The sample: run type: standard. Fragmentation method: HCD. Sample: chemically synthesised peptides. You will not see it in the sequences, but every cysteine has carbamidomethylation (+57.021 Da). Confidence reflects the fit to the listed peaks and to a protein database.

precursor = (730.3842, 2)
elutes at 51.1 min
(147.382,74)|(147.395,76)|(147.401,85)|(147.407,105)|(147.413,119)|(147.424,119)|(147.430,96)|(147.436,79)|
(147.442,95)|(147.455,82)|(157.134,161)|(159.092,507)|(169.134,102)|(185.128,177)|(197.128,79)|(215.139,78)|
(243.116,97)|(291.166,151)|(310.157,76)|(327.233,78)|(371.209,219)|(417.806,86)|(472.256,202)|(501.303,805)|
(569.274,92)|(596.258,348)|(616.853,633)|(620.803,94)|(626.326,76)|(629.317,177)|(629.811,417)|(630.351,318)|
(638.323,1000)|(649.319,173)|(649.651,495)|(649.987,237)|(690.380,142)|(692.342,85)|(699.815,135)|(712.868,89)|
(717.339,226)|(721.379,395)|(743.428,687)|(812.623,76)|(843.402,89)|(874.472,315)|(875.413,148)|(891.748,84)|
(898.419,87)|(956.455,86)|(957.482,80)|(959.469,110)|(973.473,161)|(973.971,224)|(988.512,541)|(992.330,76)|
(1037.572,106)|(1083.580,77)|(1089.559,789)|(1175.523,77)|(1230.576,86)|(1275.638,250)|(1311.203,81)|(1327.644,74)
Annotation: y3 +GSK = 291.166 | y5 +PL = 501.303 | y6 +E = 630.351 | y7 +L = 743.428 | y8 +M = 874.472 | y9 +N = 988.512 | y10 +T = 1089.559 | y11 +W = 1275.638 | y11 2+ = 638.323 | b2 +AL = 185.128 | b3 +W = 371.209 | b4 +T = 472.256 | b6 +NM = 717.339 | b8 +LE = 959.469 | y11-H2O 2+ = 629.317 | y11-NH3 2+ = 629.811 | b5-NH3 = 569.274 | a2 = 157.134 | precursor-H2O 2+ = 721.379 | immonium W = 159.092
Candidate: ALWTNMLEPLGSK
Probability correct: 99%
Elemental formula: C66H106N16O19S
Calculated mass: 1458.7541 Da
Explained intensity: 57%
Order not fixed by the main ion series: A1-L2, P9-L10, G11-K13